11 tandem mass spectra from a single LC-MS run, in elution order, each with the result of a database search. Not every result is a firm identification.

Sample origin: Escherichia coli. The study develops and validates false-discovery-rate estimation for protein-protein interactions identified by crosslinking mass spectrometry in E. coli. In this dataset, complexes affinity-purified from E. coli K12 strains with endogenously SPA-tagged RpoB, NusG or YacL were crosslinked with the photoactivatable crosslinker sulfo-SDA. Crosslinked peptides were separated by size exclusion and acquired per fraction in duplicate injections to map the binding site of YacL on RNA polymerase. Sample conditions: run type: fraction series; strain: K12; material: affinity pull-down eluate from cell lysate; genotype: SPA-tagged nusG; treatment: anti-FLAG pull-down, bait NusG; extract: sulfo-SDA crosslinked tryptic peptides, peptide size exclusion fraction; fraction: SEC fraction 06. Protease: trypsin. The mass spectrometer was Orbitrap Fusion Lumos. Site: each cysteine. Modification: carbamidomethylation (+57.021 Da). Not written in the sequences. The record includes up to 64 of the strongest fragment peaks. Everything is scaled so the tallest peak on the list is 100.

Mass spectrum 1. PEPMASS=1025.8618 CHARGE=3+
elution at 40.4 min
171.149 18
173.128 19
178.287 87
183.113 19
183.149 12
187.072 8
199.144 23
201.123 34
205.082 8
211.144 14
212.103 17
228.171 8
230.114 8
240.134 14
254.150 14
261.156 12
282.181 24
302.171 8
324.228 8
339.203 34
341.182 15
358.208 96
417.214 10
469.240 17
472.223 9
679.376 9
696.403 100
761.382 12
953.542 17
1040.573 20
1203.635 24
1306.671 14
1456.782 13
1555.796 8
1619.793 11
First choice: VTVTGMGM[+15.9949]VMRPITEPGVYSSGIPLQPNK (very low, 30%); else VTVTGM[+15.9949]GMVMRPITEPGVYSSGIPLQPNK (very low, 30%); else VTVTGMGMVM[+15.9949]RPITEPGVYSSGIPLQPNK (very low, 25%)
These differ only in where the modification sits.
Peak labels (best match):
696.403 → y6
358.208 → y3
339.203 → internal PLQ
201.123 → b2
282.181 → b3-18
1203.635 → y11
1040.573 → y10
173.128 → a2
183.113 → b2-18
469.240 → y4-17
212.103 → internal PN
953.542 → y9
341.182 → y3-17
254.150 → internal PGV
211.144 → internal PI
1456.782 → y14
183.149 → internal PI-28
261.156 → y2
1619.793 → b15
417.214 → internal PGVY
679.376 → y6-17
302.171 → internal TVT
1555.796 → b15-64
324.228 → internal IPL

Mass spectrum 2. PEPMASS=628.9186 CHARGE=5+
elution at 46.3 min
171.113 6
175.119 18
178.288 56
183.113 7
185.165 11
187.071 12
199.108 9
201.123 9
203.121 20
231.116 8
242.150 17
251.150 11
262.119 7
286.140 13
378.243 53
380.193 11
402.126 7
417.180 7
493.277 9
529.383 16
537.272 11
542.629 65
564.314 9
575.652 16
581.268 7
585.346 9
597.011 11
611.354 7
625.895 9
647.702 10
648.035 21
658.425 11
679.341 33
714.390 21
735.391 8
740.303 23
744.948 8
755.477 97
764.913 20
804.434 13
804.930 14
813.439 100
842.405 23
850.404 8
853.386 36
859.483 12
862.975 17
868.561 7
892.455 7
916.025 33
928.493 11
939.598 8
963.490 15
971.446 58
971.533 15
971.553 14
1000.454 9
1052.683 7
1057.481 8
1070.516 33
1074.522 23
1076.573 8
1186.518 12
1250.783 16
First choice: LHNMEDLFGEVMVPTEEVVEIRGGQRR (high, 99%)
Peak labels:
813.439 → y14^2
542.629 → y14^3
853.386 → b7
740.303 → b6
714.390 → y12^2
764.913 → y13^2
175.119 → y1
862.975 → y15^2
575.652 → y15^3
804.930 → y14-17^2
971.553 → y8
286.140 → internal GEV
804.434 → y14-18^2
1186.518 → b10
251.150 → b2
928.493 → y16^2
585.346 → y10^2
1000.454 → b8
1057.481 → b9
417.180 → internal GEVM

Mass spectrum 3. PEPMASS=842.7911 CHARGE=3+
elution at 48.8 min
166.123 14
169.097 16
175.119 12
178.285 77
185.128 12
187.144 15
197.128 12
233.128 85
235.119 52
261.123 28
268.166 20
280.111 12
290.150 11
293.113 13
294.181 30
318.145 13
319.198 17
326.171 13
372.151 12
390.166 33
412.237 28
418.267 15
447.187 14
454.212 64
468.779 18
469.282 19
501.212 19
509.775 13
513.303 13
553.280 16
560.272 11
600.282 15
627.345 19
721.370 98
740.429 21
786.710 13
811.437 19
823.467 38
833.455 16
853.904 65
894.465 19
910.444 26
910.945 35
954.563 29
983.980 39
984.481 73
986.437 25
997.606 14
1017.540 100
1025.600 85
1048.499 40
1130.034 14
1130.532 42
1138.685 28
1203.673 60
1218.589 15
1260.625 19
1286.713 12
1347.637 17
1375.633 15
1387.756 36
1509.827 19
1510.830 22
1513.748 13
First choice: RIEEVLTLALQNEPSGMQVVTAK (fairly high, 90%)
Peak labels:
1017.540 → y10
1025.600 → b9
823.467 → b7-18
954.563 → b8
1138.685 → b10
412.237 → b7-18^2
1510.830 → b13 iso1
740.429 → b6
627.345 → b5
469.282 → b8-18^2 iso1
1509.827 → b13
501.212 → internal PSGMQ
1260.625 → y12
468.779 → b8-18^2
319.198 → y3
833.455 → y8
418.267 → y4
600.282 → internal PSGMQV
997.606 → a9
513.303 → b9^2
372.151 → internal QNE

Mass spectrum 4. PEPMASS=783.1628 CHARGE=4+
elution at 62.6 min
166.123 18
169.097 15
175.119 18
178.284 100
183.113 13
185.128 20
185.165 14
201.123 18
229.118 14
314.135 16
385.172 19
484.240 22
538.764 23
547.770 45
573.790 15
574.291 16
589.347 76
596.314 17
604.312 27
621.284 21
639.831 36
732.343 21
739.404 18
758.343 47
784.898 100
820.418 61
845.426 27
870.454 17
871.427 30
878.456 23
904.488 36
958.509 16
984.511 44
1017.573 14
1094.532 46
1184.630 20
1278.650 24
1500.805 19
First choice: SPAMQHLLSEIALVAPSEATVLIHGDSGTGK (fairly high, 90%)
Peak labels:
784.898 → y16^2
820.418 → y17^2
758.343 → y8
1094.532 → b10
547.770 → b10^2
984.511 → y10
639.831 → b12^2
871.427 → y9
604.312 → b11^2
1278.650 → b12
538.764 → b10-18^2
878.456 → b8
621.284 → y7
1184.630 → y12
185.128 → internal IA
385.172 → internal APSE
201.123 → internal LS
314.135 → internal PSE
169.097 → internal PA
183.113 → internal LS-18

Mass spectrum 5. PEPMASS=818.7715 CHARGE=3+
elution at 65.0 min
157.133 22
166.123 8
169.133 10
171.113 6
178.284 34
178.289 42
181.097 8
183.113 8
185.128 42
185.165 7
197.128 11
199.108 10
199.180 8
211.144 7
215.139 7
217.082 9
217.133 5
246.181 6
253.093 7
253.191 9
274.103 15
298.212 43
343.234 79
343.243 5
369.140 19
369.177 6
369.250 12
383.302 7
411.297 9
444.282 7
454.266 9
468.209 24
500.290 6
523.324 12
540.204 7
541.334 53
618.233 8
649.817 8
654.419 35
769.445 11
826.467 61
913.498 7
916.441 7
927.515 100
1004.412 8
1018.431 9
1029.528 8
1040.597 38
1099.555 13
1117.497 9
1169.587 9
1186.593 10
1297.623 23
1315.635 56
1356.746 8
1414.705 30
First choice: IALLAMYHDASEVLTGDLPTPVK (high, 99%)
Peak labels:
927.515 → y9
343.234 → y3
826.467 → y8
1315.635 → b12
541.334 → y5
298.212 → b3
185.128 → b2
1040.597 → y10
654.419 → y6
1414.705 → b13
1297.623 → b12-18
157.133 → a2
274.103 → internal DAS
1099.555 → b10
369.250 → internal ALLA
523.324 → y5-18
769.445 → y7
197.128 → internal PV
169.133 → internal PV-28
1186.593 → b11
199.108 → internal PT
217.082 → internal SE
411.297 → b4
181.097 → internal PT-18
444.282 → y4
913.498 → b8
253.093 → internal HD
215.139 → internal LT
383.302 → a4
211.144 → internal LP
171.113 → internal PT-28
246.181 → y2

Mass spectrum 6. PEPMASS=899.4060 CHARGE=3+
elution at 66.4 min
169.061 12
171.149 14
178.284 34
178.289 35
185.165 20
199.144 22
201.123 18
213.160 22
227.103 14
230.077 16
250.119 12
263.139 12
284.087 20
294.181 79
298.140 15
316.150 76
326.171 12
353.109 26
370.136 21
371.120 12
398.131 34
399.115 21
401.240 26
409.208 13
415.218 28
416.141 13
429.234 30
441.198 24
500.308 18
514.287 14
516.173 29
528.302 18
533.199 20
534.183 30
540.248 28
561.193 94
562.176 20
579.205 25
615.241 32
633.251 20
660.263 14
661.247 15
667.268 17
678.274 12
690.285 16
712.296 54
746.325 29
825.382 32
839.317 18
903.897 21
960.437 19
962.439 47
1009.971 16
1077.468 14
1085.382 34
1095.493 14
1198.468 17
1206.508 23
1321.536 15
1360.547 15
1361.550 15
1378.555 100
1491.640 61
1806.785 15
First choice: EGDNYVVLSDILGDEDHLGDMDFK (high, 99%)
Peak labels:
1378.555 → y12
561.193 → b5-18
294.181 → y2
316.150 → internal LSD
1491.640 → y13
712.296 → y6
962.439 → y8
398.131 → b4-18
825.382 → y7
429.234 → internal LSDI
746.325 → y13^2
540.248 → y4
415.218 → internal VLSD
579.205 → b5
1206.508 → y10
199.144 → internal VV
213.160 → internal VL
399.115 → b4-17
903.897 → y16^2
562.176 → b5-17
185.165 → internal VL-28
284.087 → b3-18
960.437 → y17^2
201.123 → internal LS
230.077 → internal DN
1009.971 → y18^2
1806.785 → y16
1360.547 → y12-18
1361.550 → y12-18 iso1
298.140 → internal LSD-18
661.247 → b6-17
1321.536 → y11
1077.468 → y9
171.149 → internal VV-28
660.263 → b6-18
409.208 → y3
416.141 → b4
169.061 → b2-18
263.139 → internal YV
678.274 → b6

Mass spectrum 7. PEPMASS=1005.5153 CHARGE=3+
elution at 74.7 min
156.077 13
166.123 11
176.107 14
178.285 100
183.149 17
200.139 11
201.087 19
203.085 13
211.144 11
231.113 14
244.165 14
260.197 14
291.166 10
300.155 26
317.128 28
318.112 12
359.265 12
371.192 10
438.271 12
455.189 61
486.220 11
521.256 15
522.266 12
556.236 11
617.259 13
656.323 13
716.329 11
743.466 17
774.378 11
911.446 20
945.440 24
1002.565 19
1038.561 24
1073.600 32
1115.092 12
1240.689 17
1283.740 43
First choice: AEVMDAVAPGGLGGTYAGNPIACVAALEVLK (fairly high, 90%)
Peak labels:
1283.740 → y12
1073.600 → y10
300.155 → b3
201.087 → b2
1002.565 → y9
743.466 → y7
260.197 → y2
617.259 → b6
359.265 → y3
318.112 → internal MDA
716.329 → b7

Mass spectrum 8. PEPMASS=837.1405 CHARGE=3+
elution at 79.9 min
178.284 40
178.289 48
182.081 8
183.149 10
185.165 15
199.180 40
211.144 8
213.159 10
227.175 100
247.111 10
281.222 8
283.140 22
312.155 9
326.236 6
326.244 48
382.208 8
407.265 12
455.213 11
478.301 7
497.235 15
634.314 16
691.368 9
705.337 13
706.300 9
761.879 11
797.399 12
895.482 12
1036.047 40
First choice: LLVIPGQVDYLQHIEELAAFIK (low, 60%)
Peak labels:
227.175 → b2
326.244 → b3
199.180 → a2
1036.047 → y18^2
283.140 → internal PGQ
185.165 → internal LV-28
497.235 → internal PGQVD
407.265 → y3
183.149 → internal IP-28
213.159 → internal LV
382.208 → internal PGQV
211.144 → internal IP
478.301 → y4

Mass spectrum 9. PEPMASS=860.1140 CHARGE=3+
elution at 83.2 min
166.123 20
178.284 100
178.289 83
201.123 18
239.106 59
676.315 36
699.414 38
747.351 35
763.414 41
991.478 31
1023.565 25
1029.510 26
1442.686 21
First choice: ERPWCSVGTAAAVGIFIGALLSM[+15.9949]R (low, 60%)
Peak labels:
763.414 → y7
699.414 → y7-64
1023.565 → y9
1442.686 → b14

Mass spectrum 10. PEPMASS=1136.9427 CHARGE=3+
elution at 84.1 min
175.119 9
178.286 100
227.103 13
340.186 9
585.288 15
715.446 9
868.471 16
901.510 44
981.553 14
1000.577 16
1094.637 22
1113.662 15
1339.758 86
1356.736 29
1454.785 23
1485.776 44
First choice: ALAMRPEVILFDEPTSALDPELVGEVLNTIR (fairly high, 90%)
Peak labels:
1339.758 → y12
1485.776 → b13
901.510 → y8
1356.736 → b12
1454.785 → y13
1094.637 → b10
1000.577 → y9
868.471 → b8
1113.662 → y10
585.288 → internal PTSALD
981.553 → b9
227.103 → internal PE
175.119 → y1
340.186 → internal PEL
715.446 → y6

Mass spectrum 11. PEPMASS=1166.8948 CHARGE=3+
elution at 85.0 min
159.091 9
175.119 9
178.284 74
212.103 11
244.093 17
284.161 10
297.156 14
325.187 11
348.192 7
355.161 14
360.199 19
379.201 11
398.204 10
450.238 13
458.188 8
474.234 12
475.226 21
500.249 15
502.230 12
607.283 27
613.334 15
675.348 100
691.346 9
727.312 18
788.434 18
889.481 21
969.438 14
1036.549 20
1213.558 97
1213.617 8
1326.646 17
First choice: FSLSTLPAADFPNLDDWQSEVEFTLPQATMK (low, 60%)
Peak labels:
675.348 → y6
889.481 → y8
1036.549 → y9
788.434 → y7
355.161 → internal PAAD
297.156 → internal PQA
450.238 → y4
502.230 → internal PAADF
325.187 → internal PNL
379.201 → y3
398.204 → internal PQAT
159.091 → immonium W
458.188 → internal NLDD
348.192 → b3